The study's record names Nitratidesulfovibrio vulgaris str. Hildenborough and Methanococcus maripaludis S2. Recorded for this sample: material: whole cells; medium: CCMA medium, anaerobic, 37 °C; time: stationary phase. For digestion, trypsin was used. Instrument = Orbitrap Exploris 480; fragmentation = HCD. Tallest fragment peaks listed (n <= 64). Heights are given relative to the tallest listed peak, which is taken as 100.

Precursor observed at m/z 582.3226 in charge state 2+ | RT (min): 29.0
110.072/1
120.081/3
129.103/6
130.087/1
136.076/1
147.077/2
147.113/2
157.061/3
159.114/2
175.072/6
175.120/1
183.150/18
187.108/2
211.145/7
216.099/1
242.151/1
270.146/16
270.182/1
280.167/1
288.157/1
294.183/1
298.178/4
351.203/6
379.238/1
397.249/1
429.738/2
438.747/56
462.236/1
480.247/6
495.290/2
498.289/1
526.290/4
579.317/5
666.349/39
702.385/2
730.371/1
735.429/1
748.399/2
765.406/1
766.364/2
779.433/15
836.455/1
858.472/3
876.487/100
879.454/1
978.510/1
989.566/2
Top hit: SSIPISVEGFK [confident, 99%]
PTMs: none
Formula: C53H86N12O17
Calculated mass: 1162.6234 Da
Precursor mass error: +6.2 ppm
Explained intensity: 94%
Bonds covered: 9 of 10
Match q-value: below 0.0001
Organism: Nitratidesulfovibrio vulgaris
Residues the ladder does not order: none
Annotation:
mz,ion
876.49,y(8)
438.75,y(8) 2+
666.35,y(6)
183.15,IP-CO internal
270.15,b(3)-H2O
779.43,y(7)
211.15,IP internal
175.07,b(2)
480.25,y(4)
129.10,y(1)-H2O
351.20,y(3)
579.32,y(5)
526.29,PISVE internal
298.18,SIP internal
858.47,y(8)-H2O
157.06,b(2)-H2O
120.08,F immonium
495.29,y(9) 2+
147.11,y(1)
147.08,a(2)
159.11,SV-CO internal
989.57,y(9)
429.74,y(8)-H2O 2+
187.11,SV internal
288.16,b(3)
294.18,y(2)
462.24,y(4)-H2O
130.09,y(1)-NH3
397.25,PISV internal
280.17,SIP-H2O internal
498.29,b(5)